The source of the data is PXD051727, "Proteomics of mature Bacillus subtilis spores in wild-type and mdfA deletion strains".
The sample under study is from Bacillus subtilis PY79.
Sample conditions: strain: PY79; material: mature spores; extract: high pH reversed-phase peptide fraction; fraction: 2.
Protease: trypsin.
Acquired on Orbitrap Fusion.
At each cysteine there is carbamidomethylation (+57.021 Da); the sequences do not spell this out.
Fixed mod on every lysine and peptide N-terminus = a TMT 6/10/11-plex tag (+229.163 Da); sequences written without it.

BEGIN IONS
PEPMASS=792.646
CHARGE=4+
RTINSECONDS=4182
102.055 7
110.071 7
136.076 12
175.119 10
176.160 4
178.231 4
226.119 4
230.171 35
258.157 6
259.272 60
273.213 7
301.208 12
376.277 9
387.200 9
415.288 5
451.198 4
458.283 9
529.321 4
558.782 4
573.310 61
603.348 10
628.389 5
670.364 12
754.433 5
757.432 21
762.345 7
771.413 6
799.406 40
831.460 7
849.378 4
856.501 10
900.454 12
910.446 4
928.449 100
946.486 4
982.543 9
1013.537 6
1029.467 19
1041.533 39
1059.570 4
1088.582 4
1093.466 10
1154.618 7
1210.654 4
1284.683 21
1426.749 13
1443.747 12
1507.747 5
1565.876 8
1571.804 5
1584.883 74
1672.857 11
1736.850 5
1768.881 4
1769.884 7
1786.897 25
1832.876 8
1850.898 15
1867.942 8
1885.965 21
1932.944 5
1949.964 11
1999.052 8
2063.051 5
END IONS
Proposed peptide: LDDPEEIIVNTQGKPM[+15.9949]SPYDEM[+15.9949]R, probability 0.90
Mods: oxidation on M16 and oxidation on M22 | Chemical formula: C130[13C]8H221N31[15N]2O47S2 | Calculated monoisotopic mass: 3166.5568 Da | Matched intensity: 49% | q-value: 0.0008 | Source protein: 2,3-dihydroxybenzoate-AMP ligase (dhbE, P40871) | Organism: Bacillus subtilis | Neutral mass: 3166.555 Da | Order not fixed by the main ion series: L1-D2, V9-D20, E21-M22
Explained peaks: 102.055 (Imm-E), 136.076 (Imm-Y), 175.119 (y(1)), 230.171 (whole tag), 258.157 (y(2)-CH4SO), 387.200 (y(3)-CH4SO), 451.198 (y(3)), 458.283 (b(2)), 573.310 (b(3)), 670.364 (b(4)), 762.345 (y(6)-CH4SO), 771.413 (a(5)), 799.406 (b(5)), 849.378 (y(7)-CH4SO), 900.454 (a(6)), 910.446 (b(6)-H2O), 928.449 (b(6)), 1013.537 (a(7)), 1041.533 (b(7)), 1093.466 (y(9)-CH4SO), 1154.618 (b(8)), 1507.747 (y(11)-CH4SO), 1736.850 (y(13)-CH4SO), 1850.898 (y(14)-CH4SO), 1949.964 (y(15)-CH4SO), 2063.051 (y(16)-CH4SO)